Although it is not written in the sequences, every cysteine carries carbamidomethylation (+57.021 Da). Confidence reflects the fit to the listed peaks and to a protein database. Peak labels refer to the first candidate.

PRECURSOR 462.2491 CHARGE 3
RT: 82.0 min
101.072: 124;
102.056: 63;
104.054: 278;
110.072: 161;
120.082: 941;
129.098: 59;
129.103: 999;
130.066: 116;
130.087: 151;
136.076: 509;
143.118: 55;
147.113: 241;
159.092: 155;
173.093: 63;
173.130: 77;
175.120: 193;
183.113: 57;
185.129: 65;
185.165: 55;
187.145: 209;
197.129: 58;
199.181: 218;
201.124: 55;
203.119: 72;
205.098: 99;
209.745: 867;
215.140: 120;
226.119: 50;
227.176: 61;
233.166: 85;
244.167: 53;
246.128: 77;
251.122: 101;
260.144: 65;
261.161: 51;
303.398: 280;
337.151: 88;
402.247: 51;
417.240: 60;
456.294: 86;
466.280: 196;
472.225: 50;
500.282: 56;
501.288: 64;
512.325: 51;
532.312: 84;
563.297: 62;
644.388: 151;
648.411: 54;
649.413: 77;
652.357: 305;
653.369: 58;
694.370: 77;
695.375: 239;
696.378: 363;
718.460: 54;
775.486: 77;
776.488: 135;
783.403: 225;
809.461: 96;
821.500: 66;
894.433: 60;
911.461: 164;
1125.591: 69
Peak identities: 101.072 = Q immonium, 104.054 = M immonium, 129.103 = y(1)-H2O, 130.087 = y(1)-NH3, 136.076 = Y immonium, 147.113 = y(1), 159.092 = W immonium, 260.144 = b(2), 466.280 = y(3), 563.297 = y(8)++, 652.357 = y(4), 783.403 = y(5), 894.433 = y(6)-NH3, 911.461 = y(6), 1125.591 = y(8)
Sequences that fit: {"MKTLQMWYRK": "99%"}
Monoisotopic mass: 1383.7155 Da | Mass error: +7.2 ppm | Intensity explained: 36% | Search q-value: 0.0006 | Residues the ladder does not order: M1-K2, T3-L4, Y8-R9

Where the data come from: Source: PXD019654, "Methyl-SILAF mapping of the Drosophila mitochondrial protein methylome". Derived from Drosophila melanogaster. Enzyme used for proteolysis: trypsin. The peptide ions were fragmented by HCD.